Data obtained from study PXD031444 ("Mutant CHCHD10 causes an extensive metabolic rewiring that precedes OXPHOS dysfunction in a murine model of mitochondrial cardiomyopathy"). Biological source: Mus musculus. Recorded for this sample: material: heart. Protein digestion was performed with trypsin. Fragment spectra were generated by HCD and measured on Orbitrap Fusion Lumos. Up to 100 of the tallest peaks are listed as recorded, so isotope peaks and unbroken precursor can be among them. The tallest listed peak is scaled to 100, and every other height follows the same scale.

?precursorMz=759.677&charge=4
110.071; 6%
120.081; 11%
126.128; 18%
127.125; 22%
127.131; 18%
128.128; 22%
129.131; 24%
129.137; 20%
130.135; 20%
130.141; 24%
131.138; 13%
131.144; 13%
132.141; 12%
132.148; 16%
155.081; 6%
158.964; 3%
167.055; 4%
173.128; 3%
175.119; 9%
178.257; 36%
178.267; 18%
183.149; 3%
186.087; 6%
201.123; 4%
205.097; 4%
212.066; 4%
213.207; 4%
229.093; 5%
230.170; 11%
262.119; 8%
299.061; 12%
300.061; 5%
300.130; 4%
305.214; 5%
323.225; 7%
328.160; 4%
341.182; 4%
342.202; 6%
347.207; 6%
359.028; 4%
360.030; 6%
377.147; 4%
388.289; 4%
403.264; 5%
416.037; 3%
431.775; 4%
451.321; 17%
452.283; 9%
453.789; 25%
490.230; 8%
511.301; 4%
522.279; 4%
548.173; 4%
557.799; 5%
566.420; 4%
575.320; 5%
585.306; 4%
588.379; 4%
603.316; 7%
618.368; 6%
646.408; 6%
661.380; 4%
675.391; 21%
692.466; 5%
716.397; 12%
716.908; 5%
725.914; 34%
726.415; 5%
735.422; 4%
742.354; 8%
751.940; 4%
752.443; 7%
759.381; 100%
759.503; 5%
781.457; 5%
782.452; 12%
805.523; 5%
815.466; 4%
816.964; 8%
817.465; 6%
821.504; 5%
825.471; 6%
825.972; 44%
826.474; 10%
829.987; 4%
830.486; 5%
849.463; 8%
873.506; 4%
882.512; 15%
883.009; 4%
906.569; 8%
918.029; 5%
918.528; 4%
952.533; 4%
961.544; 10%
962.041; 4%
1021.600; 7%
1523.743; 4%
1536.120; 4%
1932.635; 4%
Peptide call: FGGIDILVNNASAISLTNTLDTPTK(+304.21)R
Assignment confidence: 99%
Mods: a TMTpro tag on K25
Molecular formula: C127[13C]7H224N34[15N]2O43
Theoretical neutral mass: 3034.6624 Da
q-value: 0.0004
Marked peaks: 120.08 [immonium F], 126.13 [reporter ion], 127.13 [reporter ion], 127.13 [reporter ion], 128.13 [reporter ion], 129.13 [reporter ion], 129.14 [reporter ion], 130.14 [reporter ion], 130.14 [reporter ion], 131.14 [reporter ion], 131.14 [reporter ion], 132.14 [reporter ion], 132.15 [reporter ion], 173.13 [int(IS-CO)], 175.12 [y1], 186.09 [int(NA)], 201.12 [int(IS)], 205.10 [b2], 229.09 [int(NN)], 262.12 [b3], 300.13 [int(NNA)], 305.21 [tag ion], 328.16 [int(VNN)], 342.20 [int(IDI)], 403.26 [y4++], 453.79 [y5++], 490.23 [b5], 511.30 [y6++], 575.32 [a6], 585.31 [b6-H2O], 603.32 [b6], 618.37 [y8++], 675.39 [y9++], 716.40 [b7], 716.91 [y10-H2O++], 725.91 [y10++], 726.42 [y10++ M+1], 782.45 [y11++], 805.52 [y4], 815.47 [b8], 816.96 [y12-H2O++], 817.47 [y12-H2O++ M+1], 825.97 [y12++], 826.47 [y12++ M+1], 873.51 [y13-H2O++], 882.51 [y13++], 883.01 [y13++ M+1], 906.57 [y5], 918.03 [y14++], 918.53 [y14++ M+1], 952.53 [y15-H2O++], 961.54 [y15++], 962.04 [y15++ M+1], 1021.60 [y6]